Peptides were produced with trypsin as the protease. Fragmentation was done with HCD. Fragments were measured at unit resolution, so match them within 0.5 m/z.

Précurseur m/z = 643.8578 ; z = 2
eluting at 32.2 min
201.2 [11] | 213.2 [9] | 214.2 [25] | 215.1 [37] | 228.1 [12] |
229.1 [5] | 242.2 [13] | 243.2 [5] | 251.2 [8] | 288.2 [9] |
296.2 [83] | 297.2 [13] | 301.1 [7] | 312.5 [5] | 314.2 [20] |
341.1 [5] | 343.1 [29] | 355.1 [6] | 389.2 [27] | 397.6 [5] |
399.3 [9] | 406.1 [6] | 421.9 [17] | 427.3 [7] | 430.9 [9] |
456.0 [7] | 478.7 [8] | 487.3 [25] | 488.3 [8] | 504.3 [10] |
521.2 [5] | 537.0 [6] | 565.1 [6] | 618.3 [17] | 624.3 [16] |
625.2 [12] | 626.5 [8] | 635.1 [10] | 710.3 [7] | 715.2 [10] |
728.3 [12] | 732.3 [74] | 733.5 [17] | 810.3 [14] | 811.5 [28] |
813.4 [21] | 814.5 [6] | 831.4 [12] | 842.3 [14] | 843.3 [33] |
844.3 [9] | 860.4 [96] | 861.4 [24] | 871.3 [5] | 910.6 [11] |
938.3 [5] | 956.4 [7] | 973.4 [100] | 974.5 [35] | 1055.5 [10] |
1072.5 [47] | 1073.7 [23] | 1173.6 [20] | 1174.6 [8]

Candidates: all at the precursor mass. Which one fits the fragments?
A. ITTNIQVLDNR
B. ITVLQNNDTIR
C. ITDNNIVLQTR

Candidate B: ITVLQNNDTIR. b and y ion matches: 4 for A, 15 for B and 6 for C.

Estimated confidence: firm, 99%
Marked peaks:
  973.4 y8
  860.4 y7
  296.2 b3-H2O
  732.3 y6
  1072.5 y9
  215.1 b2
  974.5 y8 iso1
  843.3 y7-NH3
  389.2 y3
  487.3 y8(2+) or y4-NH3
  861.4 y7 iso1
  1073.7 y9 iso1
  314.2 b3
  1173.6 y10
  618.3 y5
  635.1 parent-H2O(2+)
  1055.5 y9-NH3
  504.3 y4
  844.3 y7-NH3 iso1
  430.9 y7(2+)
  288.2 y2
  399.3 a4
  1174.6 y10 iso1
  956.4 y8-NH3
  427.3 b4
  537.0 y9(2+)